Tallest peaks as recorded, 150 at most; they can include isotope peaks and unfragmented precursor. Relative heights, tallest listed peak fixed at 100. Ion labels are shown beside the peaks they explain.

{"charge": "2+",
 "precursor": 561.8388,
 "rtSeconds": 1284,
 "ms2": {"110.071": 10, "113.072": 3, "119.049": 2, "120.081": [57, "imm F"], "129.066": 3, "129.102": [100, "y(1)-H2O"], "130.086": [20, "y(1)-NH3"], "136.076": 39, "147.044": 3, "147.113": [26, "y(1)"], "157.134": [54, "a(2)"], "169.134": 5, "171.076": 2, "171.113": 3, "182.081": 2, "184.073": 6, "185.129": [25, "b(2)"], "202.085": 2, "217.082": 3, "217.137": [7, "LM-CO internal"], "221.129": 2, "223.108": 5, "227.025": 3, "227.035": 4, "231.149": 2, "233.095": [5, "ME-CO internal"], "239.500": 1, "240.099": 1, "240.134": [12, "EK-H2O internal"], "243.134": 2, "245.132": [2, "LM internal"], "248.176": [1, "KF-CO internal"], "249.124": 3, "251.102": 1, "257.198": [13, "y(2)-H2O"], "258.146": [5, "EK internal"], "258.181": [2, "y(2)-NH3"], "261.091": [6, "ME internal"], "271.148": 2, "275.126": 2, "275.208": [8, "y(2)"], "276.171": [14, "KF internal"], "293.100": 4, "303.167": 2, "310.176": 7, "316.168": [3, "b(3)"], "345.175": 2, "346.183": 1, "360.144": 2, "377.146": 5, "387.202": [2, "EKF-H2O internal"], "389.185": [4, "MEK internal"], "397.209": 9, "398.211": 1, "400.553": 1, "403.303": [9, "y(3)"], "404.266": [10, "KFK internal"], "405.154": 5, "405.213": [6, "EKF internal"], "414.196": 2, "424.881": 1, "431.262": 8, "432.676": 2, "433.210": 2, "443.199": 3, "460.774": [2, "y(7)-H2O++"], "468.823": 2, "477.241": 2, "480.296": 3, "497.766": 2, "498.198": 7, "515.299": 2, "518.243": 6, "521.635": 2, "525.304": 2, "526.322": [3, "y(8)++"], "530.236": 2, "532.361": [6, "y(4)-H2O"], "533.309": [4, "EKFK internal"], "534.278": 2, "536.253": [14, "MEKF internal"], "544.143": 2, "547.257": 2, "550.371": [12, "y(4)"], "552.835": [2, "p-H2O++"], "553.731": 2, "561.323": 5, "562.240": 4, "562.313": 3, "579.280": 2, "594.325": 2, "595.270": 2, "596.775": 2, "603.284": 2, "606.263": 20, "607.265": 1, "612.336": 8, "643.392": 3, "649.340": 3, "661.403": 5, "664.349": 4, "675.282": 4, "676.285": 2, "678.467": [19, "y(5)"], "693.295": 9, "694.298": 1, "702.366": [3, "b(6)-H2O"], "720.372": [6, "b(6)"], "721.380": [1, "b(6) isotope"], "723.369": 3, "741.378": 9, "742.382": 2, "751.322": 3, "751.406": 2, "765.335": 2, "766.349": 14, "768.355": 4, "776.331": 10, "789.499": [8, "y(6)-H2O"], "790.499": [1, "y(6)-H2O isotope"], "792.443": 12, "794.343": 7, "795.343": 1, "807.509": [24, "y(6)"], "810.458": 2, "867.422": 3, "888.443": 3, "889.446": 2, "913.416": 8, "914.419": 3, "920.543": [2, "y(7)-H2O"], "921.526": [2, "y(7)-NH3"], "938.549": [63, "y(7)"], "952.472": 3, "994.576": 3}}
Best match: ALMEKFKKK (0.99)
Elemental formula: C52H91N13O12S
Theoretical neutral mass: 1121.6631 Da
Protein match: Tumor necrosis factor alpha-induced protein 8 (TNFAIP8, O95379)
Protein's organism: Homo sapiens
Neutral mass: 1121.663 Da
Order not fixed by the main ion series: none

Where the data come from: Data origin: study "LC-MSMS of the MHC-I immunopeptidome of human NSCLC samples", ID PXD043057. Source species: Homo sapiens. No digest: the peptides were measured without adding a protease. Data acquired on orbitrap.